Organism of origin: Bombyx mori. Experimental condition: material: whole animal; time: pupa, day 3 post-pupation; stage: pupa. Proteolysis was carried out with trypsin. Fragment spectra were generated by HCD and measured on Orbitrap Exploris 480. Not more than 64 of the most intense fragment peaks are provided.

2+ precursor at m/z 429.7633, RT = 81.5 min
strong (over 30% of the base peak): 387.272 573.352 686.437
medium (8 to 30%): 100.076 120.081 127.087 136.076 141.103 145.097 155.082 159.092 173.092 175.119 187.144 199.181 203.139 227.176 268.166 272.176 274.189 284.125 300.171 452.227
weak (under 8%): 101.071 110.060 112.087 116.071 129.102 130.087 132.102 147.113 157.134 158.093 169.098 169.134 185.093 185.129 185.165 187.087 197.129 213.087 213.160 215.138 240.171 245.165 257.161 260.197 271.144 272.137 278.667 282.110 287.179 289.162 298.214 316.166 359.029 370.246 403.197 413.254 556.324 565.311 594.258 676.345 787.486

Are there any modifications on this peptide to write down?
No modification to report.

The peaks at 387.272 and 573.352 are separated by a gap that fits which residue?
The residue matching the gap of 186.080 is tryptophan (W), residue mass 186.079.

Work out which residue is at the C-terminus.
It is arginine (R).

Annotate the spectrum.
- Imm-R-NH3, 112.087
- a2, 145.097
- b2-H2O, 155.082
- y1-NH3, 158.093
- Imm-W, 159.092
- b2, 173.092
- y1, 175.119
- int(IV-CO), 185.165
- int(TL-CO), 187.144
- int(TL-H2O), 197.129
- int(IV), 213.160
- int(TL), 215.138
- y2-NH3, 257.161
- b3-H2O, 268.166
- int(LW-CO), 272.176
- y2, 274.189
- y4-NH3(2+), 278.667
- y4(2+), 287.179
- int(LW), 300.171
- y3-NH3, 370.246
- y3, 387.272
- int(LWI), 413.254
- y4-NH3, 556.324
- y4, 573.352
- y5, 686.437
- y6, 787.486

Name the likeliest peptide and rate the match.
ATLWIVR [99%]
Likely also present: DPAFYQLYNR, 3+, precursor 429.54. Ions: b2 213.087, b3 284.125, y2 289.162, y3 452.227, y4 565.311, b5 594.258